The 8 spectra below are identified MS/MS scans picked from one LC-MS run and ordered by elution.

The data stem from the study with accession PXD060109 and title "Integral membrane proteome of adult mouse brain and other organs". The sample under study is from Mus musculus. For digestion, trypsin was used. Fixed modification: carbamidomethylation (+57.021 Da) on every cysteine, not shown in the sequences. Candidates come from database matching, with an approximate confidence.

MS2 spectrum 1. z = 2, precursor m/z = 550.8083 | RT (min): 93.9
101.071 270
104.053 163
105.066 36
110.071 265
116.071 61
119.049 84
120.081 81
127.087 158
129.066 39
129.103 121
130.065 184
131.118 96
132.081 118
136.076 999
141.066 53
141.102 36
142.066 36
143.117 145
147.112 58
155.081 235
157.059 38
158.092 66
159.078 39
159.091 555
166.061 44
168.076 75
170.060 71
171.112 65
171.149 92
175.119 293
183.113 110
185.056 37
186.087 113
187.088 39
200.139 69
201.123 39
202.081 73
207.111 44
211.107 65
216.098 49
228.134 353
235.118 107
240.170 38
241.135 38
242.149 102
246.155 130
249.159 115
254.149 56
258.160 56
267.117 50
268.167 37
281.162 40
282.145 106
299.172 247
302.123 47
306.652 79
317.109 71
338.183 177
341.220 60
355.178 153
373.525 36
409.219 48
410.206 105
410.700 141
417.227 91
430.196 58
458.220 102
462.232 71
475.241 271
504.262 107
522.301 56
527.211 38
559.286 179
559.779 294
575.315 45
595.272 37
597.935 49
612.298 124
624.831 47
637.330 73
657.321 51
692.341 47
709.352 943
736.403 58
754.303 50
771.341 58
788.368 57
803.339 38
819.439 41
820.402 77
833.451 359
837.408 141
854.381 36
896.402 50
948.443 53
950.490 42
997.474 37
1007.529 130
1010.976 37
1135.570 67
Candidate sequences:
- GPLPVDTFVR - probable
Mass error: -0.5 ppm; Source protein: Extracellular calcium-sensing receptor (Casr, Q9QY96); Location: 366-375
What each peak is:
ion	m/z
y7	833.451
y1	175.119
b2	155.081
a2	127.087
y7(2+)	417.227
F immonium	120.081
y5	637.330
y1-NH3	158.092
y6	736.403
y4	522.301
a3	240.170
b3	268.167

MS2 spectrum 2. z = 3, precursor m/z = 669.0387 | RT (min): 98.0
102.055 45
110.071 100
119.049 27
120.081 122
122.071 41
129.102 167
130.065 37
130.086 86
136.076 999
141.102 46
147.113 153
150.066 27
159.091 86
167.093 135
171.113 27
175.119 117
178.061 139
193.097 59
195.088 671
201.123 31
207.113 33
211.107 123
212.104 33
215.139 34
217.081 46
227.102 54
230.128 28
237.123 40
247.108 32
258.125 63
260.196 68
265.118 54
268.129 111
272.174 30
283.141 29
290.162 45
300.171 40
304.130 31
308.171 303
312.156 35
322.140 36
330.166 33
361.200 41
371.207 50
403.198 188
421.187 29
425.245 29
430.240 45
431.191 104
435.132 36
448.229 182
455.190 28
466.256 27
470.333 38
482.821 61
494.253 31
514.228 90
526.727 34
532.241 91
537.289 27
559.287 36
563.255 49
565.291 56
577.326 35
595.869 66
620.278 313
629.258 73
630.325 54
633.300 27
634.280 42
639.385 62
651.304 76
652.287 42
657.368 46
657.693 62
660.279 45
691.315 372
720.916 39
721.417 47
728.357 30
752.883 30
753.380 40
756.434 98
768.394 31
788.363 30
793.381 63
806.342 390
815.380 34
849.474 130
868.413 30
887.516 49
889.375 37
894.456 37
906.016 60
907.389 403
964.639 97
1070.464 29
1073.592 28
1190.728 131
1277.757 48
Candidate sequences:
- GHLWAYSPEPLRQPLLK - secure
Mass error: -0.1 ppm; Source protein: Unconventional myosin-VIIb (Myo7b, Q99MZ6); Location: 1636-1652
What each peak is:
ion	m/z
Y immonium	136.076
b2	195.088
b3	308.171
y1-H2O	129.102
y1	147.113
a2	167.093
y10	1190.728
y14(2+)	849.474
H immonium	110.071
y13(2+)	756.434
y8	964.639
y1-NH3	130.086
W immonium	159.091
y2	260.196
y10(2+)	595.869
internal-WA	258.125
y11(2+)	639.385
y8(2+)	482.821
y15(2+)	906.016
b5	565.291
internal-PE	227.102
internal-LWA	371.207
y11	1277.757
y12(2+)+i	721.417
E immonium	102.055
b3-H2O	290.162
internal-LW	300.171
y12(2+)	720.916
y4	470.333
internal-AYS	322.140
b7	815.380
internal-AYS-H2O	304.130
b13(2+)	768.394
b4	494.253
internal-LW-CO	272.174
b6	728.357
internal-WAY	421.187
internal-WA-CO	230.128
a4	466.256

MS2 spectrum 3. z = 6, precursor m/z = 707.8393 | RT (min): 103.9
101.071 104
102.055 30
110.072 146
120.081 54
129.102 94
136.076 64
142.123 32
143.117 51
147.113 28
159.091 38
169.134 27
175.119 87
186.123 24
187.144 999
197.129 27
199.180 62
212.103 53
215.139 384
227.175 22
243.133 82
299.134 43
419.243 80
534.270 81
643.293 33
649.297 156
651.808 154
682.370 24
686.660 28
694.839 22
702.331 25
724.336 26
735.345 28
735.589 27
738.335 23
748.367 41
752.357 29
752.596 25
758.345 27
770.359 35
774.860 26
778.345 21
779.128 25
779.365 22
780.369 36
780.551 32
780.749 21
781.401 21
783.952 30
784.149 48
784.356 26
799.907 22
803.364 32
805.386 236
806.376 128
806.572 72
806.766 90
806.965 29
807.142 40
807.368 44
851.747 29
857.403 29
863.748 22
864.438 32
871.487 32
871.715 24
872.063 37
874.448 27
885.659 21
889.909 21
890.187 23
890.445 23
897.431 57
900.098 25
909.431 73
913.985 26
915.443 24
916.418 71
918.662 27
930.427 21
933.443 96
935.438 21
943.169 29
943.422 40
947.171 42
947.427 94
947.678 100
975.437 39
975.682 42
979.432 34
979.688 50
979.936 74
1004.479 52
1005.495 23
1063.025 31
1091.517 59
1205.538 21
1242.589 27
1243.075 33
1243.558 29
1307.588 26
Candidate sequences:
- TLIEDDEGKEHWVHAEDLSTLRPMHPNSAQGVDDMIR - probable
Mass error: +0.4 ppm; Source protein: Unconventional myosin-VIIb (Myo7b, Q99MZ6); Location: 36-72
What each peak is:
ion	m/z
a2	187.144
b2	215.139
y7	805.386
y5	649.297
y12(2+)	651.808
H immonium	110.072
Q immonium	101.071
y8	933.443
y1	175.119
internal-IE	243.133
y4	534.270
y3	419.243
y8-NH3	916.418
internal-LI-CO	199.180
y10	1091.517
y24(3+)	897.431
internal-PN	212.103
y9	1004.479
internal-PNS	299.134
y6	748.367
W immonium	159.091
y12-NH3(2+)	643.293
y19(2+)	1063.025
E immonium	102.055
y23(3+)	851.747
b2-H2O	197.129
y8-H2O	915.443
internal-GK	186.123
internal-LI	227.175

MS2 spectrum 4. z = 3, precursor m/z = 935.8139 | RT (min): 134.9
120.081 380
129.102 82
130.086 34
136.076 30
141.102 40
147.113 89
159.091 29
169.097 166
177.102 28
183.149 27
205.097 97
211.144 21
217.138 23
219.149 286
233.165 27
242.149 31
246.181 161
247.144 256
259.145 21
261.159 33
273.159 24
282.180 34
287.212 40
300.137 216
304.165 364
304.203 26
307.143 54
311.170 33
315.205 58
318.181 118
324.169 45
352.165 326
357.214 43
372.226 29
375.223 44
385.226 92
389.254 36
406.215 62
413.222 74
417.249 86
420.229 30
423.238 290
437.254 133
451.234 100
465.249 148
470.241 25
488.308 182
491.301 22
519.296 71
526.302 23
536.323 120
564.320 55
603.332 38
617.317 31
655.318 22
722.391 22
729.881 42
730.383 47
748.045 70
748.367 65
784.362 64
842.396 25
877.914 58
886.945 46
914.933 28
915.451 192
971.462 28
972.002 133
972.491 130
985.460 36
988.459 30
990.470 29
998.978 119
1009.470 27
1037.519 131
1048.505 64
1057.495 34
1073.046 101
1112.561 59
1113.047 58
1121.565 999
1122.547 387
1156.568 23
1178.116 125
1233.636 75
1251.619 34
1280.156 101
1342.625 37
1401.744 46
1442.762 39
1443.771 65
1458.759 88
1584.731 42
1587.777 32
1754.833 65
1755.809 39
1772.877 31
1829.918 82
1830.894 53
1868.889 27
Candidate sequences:
- VFGFLPAMIGGQEGPAPTRFEDLEVK - secure
Mass error: -0.3 ppm; Source protein: Unconventional myosin-VIIb (Myo7b, Q99MZ6); Location: 918-943
What each peak is:
ion	m/z
y21(2+)	1121.565
F immonium	120.081
b3	304.165
internal-FGF	352.165
a4	423.238
a2	219.149
b2	247.144
internal-PAM	300.137
y17(2+)	915.451
y4	488.308
internal-PA	169.097
y2	246.181
internal-FGFL	465.249
y18(2+)	972.002
b20(2+)	1037.519
y22(2+)	1178.116
a5	536.323
internal-GFL	318.181
y20(2+)	1073.046
y24(2+)	1280.156
b4	451.234
internal-FG	205.097
y1	147.113
y13	1458.759
y17	1829.918
y1-H2O	129.102
y10	1233.636
internal-LPAM	413.222
y21-H2O(2+)	1112.561
y21-NH3(2+)	1113.047
b5	564.320
y13(2+)+i	730.383
y12	1401.744
y16(2+)	886.945
y3	375.223
y3-H2O	357.214
y13(2+)	729.881
internal-PA-CO	141.102
y5	603.332
y23(2+)	1251.619
internal-LPA	282.180
y1-NH3	130.086
internal-FL	261.159
y14	1587.777
y16	1772.877
y10(2+)	617.317
internal-FG-CO	177.102
internal-FL-CO	233.165
internal-LP-CO	183.149
internal-PAMIG	470.241
internal-LP	211.144

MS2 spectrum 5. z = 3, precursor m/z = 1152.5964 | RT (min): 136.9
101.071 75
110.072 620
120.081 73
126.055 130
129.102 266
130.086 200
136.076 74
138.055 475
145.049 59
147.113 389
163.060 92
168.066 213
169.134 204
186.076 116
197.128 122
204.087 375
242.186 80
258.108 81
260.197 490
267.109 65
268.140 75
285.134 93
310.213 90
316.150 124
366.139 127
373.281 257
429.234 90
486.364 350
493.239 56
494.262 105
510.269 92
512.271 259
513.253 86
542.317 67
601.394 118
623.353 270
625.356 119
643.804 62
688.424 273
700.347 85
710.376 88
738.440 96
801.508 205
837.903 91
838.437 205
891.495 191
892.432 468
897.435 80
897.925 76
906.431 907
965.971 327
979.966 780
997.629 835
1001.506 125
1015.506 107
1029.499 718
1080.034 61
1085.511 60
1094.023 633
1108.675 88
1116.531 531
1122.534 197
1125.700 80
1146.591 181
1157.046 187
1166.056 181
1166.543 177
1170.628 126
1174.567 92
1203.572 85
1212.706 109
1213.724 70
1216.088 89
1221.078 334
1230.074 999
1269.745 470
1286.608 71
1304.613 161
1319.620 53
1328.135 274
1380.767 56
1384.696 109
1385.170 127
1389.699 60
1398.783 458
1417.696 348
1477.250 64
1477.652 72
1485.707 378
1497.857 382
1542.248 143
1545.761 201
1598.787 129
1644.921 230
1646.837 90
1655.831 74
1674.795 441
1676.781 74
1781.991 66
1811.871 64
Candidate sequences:
- [Gln->pyro-Glu]-QREILSQYDSTIQEHFVEGSQPVLSDLLLK - secure
Mass error: +1.5 ppm
What each peak is:
ion	m/z
b21(2+)	1230.074
b15(2+)	906.431
y9	997.629
b16(2+)	979.966
b17(2+)	1029.499
b18(2+)	1094.023
H immonium	110.072
b9	1116.531
y2	260.197
y12	1269.745
y13	1398.783
b14	1674.795
y1	147.113
y14	1497.857
b26(2+)	1485.707
y4	486.364
b12	1417.696
b21-H2O(2+)	1221.078
b23(2+)	1328.135
y6	688.424
b5	623.353
y1-H2O	129.102
internal-PVLSD	512.271
y3	373.281
y15	1644.921
y7	801.508
b7	838.437
internal-PV-CO	169.134
b13	1545.761
y1-NH3	130.086
b19(2+)	1122.534
y16(2+)	891.495
b20-H2O(2+)	1157.046
b20(2+)	1166.056
prec-H2O(3+)	1146.591
b11	1304.613
b27(2+)	1542.248
b28(2+)	1598.787
y21(2+)	1170.628
b8	1001.506
internal-LSD	316.150
internal-PV	197.128
internal-PVLSDL	625.356
y5	601.394
y11	1212.706
internal-HF	285.134
b4	510.269
b14(2+)	837.903
b29-NH3(2+)	1646.837
internal-LSDL	429.234
internal-PVL	310.213
b6	710.376
b10	1203.572
b12-H2O(2+)	700.347
internal-QE	258.108
y2-H2O	242.186
y10	1125.700
b15-H2O(2+)	897.435
b15-NH3(2+)	897.925
b2	268.140
Q immonium	101.071
Y immonium	136.076
F immonium	120.081
b11-H2O	1286.608
y16	1781.991
internal-EH	267.109
b15	1811.871
b11-H2O(2+)	643.804
a12	1389.699
b18-NH3(2+)	1085.511
y13-H2O	1380.767
b4-NH3	493.239
b23-NH3(2+)	1319.620

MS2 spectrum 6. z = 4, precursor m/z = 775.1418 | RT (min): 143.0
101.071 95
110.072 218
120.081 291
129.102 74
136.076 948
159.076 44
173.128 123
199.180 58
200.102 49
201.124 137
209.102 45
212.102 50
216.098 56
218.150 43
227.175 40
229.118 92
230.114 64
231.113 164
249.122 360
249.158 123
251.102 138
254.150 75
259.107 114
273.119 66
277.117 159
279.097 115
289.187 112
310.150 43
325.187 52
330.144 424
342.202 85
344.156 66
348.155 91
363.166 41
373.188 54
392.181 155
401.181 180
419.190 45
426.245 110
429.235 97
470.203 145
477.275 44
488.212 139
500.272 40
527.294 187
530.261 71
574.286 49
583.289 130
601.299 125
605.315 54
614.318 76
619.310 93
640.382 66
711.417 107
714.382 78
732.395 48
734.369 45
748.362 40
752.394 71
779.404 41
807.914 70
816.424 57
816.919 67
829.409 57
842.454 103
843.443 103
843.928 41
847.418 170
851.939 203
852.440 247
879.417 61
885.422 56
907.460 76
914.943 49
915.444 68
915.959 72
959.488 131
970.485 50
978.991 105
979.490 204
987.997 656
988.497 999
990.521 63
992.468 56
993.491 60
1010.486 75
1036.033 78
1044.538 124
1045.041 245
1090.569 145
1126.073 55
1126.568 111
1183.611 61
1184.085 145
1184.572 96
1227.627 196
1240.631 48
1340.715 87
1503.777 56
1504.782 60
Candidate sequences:
- EFAASLLDYIGSQAQYLHTFMAITHAAK - secure
Mass error: +0.1 ppm; Source protein: DnaJ heat shock protein family (Hsp40) member C13 (Dnajc13, D4AFX7); Location: 1714-1741
What each peak is:
ion	m/z
y18(2+)+i	988.497
Y immonium	136.076
y18(2+)	987.997
b3-H2O	330.144
a2	249.122
F immonium	120.081
y15(2+)+i	852.440
y19(2+)+i	1045.041
H immonium	110.072
y18-NH3(2+)	979.490
y15(2+)	851.939
y11	1227.627
y5	527.294
b4-H2O	401.181
b8	847.418
b2	277.117
internal-LDY	392.181
y10	1090.569
b5-H2O	488.212
internal-DY-CO	251.102
y2-NH3	201.124
y17(2+)	959.488
b6-H2O	601.299
y19(2+)	1044.538
internal-DY	279.097
b2-H2O	259.107
y3	289.187
y20(2+)+i	1126.568
y4	426.245
y7	711.417
y18-H2O(2+)	978.991
y8	842.454
internal-SLLD	429.235
Q immonium	101.071
b6	619.310
internal-LD	229.118
b3	348.155
y12	1340.715
internal-LLD	342.202
b7-H2O	714.382
y19-NH3(2+)	1036.033
y11(2+)	614.318
y16-NH3(2+)	907.460
b9	1010.486
y1-H2O	129.102
y16(2+)	915.959
y13(2+)	752.394
y14-NH3(2+)	807.914
y14(2+)+i	816.919
internal-GSQA	344.156
internal-GSQ	273.119
y6	640.382
internal-AAS	230.114
y13+i	1504.782
internal-LL-CO	199.180
b8-H2O	829.409
y14(2+)	816.424
b9-H2O	992.468
internal-SQ	216.098
y13	1503.777
y20(2+)	1126.073
y11-H2O(2+)	605.315
internal-AAS-H2O	212.102
internal-QA	200.102
b7	732.395
internal-HA	209.102
b4	419.190
internal-AS	159.076
y2	218.150
internal-THA	310.150
internal-AQY	363.166
internal-LL	227.175

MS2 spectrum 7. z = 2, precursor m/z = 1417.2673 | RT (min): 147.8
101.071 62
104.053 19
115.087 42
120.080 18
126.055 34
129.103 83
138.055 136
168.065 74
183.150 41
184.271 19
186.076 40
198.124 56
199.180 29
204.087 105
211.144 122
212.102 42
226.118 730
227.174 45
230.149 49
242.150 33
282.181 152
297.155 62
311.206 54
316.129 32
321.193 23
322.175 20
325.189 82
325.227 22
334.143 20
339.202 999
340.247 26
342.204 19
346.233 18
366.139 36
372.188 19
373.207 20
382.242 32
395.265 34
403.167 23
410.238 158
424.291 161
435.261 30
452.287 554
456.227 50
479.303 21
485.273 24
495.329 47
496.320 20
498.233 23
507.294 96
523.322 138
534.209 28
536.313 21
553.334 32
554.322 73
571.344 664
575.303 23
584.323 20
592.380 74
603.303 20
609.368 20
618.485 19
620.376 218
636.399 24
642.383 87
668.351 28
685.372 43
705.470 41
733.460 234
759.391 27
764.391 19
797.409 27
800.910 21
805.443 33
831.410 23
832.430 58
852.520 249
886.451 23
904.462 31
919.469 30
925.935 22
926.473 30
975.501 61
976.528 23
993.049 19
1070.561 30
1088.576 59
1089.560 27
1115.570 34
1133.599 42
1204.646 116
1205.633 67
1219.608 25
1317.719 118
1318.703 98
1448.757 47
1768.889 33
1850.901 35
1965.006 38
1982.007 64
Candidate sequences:
- TKPNLMFSTLAIMSTMTLPLAPQLIT - secure
Mass error: -0.1 ppm
What each peak is:
ion	m/z
internal-PQL	339.202
y5	571.344
internal-PQLI	452.287
y8	852.520
internal-PLAPQL	620.376
internal-LAPQ	410.238
internal-PLA	282.181
b12	1317.719
b11	1204.646
internal-PLAPQ	507.294
y6	642.383
internal-PNL	325.189
b5	554.322
b18	1982.007
Q immonium	101.071
internal-APQ	297.155
b7	832.430
internal-PNLM	456.227
b2	230.149
b13	1448.757
b6	685.372
b10	1133.599
b18-NH3	1965.006
b17-H2O	1850.901
internal-LPLA	395.265
internal-TMT-H2O	316.129
y5-H2O	553.334
b8	919.469
b14-H2O(2+)	759.391
b5-H2O	536.313
internal-STLA	373.207
internal-TMT	334.143
M immonium	104.053
y3	346.233
F immonium	120.080

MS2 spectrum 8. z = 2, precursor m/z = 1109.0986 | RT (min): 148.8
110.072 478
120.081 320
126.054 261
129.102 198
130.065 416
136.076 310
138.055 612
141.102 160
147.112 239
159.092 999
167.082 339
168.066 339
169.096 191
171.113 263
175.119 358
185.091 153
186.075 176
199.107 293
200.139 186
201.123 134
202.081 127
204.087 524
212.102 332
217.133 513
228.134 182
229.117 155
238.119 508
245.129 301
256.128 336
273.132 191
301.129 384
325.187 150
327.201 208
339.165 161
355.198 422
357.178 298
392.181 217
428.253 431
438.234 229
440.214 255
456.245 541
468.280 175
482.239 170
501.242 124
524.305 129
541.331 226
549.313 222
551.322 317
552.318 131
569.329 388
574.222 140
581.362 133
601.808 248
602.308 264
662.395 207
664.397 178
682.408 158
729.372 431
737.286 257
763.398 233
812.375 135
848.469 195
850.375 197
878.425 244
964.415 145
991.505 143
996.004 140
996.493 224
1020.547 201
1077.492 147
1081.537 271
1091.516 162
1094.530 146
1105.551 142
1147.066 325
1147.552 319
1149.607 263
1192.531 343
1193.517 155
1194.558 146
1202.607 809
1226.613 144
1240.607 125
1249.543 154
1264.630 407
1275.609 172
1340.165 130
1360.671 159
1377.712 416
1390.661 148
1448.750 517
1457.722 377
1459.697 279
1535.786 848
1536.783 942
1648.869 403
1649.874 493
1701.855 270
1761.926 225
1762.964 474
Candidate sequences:
- TPTGVLLSALDETAWLFNLR - secure
Mass error: -0.7 ppm; Source protein: Xaa-Pro aminopeptidase 2 (Xpnpep2, B1AVD1); Location: 233-252
What each peak is:
ion	m/z
W immonium	159.092
y13+i	1536.783
y13	1535.786
b5	456.245
y12	1448.750
internal-PTG-H2O	238.119
y14+i	1649.874
internal-PTGV	355.198
y11	1377.712
y10	1264.630
y14	1648.869
b6	569.329
y1	175.119
internal-PTG	256.128
F immonium	120.081
b6-H2O	551.322
b4	357.178
b2	199.107
a2	171.113
y9	1149.607
b5-H2O	438.234
a6	541.331
y4	549.313
y5	662.395
y8	1020.547
y6	848.469
b7-H2O	664.397
internal-PTGVL	468.280
b4-H2O	339.165
y11-NH3	1360.671
b7	682.408
internal-PTGVLL	581.362